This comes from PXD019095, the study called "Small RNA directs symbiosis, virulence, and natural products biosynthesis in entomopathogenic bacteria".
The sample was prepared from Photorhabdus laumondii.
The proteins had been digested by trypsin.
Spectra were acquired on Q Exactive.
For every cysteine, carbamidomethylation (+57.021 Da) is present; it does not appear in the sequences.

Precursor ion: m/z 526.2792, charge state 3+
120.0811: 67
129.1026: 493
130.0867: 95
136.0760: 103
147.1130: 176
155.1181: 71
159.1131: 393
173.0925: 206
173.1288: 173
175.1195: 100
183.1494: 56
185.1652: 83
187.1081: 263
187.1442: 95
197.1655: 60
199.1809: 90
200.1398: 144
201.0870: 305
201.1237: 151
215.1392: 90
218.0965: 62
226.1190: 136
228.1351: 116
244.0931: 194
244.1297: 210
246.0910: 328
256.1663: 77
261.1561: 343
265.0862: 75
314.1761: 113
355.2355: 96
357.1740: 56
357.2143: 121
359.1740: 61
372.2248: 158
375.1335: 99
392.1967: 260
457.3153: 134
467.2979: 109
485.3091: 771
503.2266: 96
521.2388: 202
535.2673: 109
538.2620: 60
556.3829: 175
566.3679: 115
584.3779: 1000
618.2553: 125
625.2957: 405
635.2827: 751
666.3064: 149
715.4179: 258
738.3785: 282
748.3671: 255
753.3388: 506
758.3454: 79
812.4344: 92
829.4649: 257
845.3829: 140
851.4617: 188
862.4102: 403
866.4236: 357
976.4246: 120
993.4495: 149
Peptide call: KTAALVMNINEMNK, near certain, 99%
Error: +2.8 ppm
Share of listed intensity explained: 65%
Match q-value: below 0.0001
Taxon: Photorhabdus laumondii
Observed mass: 1575.816 Da
Peak identities: {"147.1130": "y1", "261.1561": "y2", "392.1967": "y3", "521.2388": "y4", "635.2827": "y5", "748.3671": "y6", "862.4102": "y7", "993.4495": "y8", "372.2248": "b4", "485.3091": "b5", "584.3779": "b6", "715.4179": "b7", "829.4649": "b8", "129.1026": "y1-H2O", "130.0867": "y1-NH3", "244.1297": "y2-NH3", "503.2266": "y4-H2O", "618.2553": "y5-NH3", "845.3829": "y7-NH3", "976.4246": "y8-NH3", "467.2979": "b5-H2O", "566.3679": "b6-H2O", "812.4344": "b8-NH3", "457.3153": "a5", "556.3829": "a6", "173.0925": "internal TA", "200.1398": "internal NI-CO", "218.0965": "internal MN-CO", "228.1351": "internal NI", "244.0931": "internal NE", "246.0910": "internal MN", "256.1663": "internal AAL", "355.2355": "internal AALV", "357.1740": "internal INE", "357.2143": "internal TAAL", "359.1740": "internal MNI", "375.1335": "internal NEM"}
Apparently also in the isolation window: AEIISSFER/2 at m/z 526.28, with y1 175.1195, b2 201.0870, b3 314.1761, y4 538.2620, y5 625.2957, y6 738.3785, y7 851.4617